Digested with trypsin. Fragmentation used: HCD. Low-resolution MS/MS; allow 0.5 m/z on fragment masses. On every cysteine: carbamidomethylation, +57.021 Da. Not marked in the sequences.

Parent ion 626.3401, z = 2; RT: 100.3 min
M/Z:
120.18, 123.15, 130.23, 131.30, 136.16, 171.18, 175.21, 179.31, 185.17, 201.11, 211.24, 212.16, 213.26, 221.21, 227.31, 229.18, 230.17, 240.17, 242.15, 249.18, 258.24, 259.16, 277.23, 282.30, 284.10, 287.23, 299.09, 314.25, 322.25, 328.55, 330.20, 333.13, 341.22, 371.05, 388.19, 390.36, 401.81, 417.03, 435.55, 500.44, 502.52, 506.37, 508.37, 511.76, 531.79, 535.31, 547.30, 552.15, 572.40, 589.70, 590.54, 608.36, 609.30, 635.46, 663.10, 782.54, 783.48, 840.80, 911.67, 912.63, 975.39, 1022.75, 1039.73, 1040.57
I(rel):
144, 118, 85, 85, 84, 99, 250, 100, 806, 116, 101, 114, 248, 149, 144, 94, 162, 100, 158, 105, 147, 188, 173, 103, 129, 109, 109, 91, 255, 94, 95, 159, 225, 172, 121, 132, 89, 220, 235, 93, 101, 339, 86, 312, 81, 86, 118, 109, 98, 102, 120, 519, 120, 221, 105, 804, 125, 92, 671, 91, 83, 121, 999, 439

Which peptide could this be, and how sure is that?
VIQEFEALFR
Estimated confidence: 99%

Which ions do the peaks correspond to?
y8+	1039.73
a2+	185.17
y6+	782.54
y7+	911.67
y8+ iso1	1040.57
y4+	506.37
y2+	322.25
y1+	175.21
b2+	213.26
b3+	341.22
y5+	635.46
Imm-F	120.18
y6+ iso1	783.48
y7+ iso1	912.63

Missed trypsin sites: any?
The peptide contains none.

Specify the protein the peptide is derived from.
Pyruvate dehydrogenase E1 component (DR_0257, Q9RXQ2), residues 314 to 323.

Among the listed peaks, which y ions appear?
y1, y2, y4, y5, y6, y7 and y8.